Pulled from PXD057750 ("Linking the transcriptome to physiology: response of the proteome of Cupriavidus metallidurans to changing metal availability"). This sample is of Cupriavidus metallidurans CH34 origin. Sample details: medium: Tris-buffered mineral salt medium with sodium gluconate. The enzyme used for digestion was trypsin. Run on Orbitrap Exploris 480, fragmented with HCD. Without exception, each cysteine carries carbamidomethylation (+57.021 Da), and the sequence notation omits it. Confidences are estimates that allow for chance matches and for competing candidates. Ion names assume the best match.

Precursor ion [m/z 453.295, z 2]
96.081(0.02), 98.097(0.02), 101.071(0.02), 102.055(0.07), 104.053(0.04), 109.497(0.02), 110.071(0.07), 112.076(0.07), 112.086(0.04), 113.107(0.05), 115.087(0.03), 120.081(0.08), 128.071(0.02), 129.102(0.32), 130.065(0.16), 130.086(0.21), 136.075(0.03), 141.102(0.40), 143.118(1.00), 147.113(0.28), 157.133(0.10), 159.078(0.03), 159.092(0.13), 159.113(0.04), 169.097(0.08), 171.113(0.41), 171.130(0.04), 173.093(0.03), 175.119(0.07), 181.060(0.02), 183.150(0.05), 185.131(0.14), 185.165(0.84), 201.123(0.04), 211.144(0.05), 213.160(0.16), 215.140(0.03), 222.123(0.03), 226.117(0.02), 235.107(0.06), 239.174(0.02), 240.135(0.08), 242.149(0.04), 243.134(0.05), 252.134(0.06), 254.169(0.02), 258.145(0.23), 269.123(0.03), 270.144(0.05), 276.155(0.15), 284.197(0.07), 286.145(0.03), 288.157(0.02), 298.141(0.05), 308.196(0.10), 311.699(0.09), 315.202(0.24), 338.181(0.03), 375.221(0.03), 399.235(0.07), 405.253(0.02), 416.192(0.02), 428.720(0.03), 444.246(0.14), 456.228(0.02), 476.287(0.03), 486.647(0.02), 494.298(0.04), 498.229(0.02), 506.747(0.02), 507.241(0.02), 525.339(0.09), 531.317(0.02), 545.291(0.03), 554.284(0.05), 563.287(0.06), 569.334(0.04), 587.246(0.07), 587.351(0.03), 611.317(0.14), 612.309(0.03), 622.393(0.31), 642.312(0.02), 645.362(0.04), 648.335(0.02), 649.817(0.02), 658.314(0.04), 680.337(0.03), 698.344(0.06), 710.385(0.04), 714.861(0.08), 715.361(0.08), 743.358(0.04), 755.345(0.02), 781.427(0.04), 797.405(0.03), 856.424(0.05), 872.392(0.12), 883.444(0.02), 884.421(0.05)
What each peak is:
147.113  y1+
315.202  y3+
525.339  y5+
622.393  y6+
311.699  y6++
171.113  b2+
284.197  b3+
129.102  y1-H2O+
130.086  y1-NH3+
201.123  y2-NH3+
143.118  a2+
308.196  internal LPP
476.287  internal PPIPA
Proposed peptide: VALPPIPAK
Confidence: 0.90
Molecular formula: C44H76N10O10 | Calculated mass: 904.5746 Da | Protein: Transcriptional regulator, MerR family (Rmet_1167, Q1LP73) | Residues: 9-17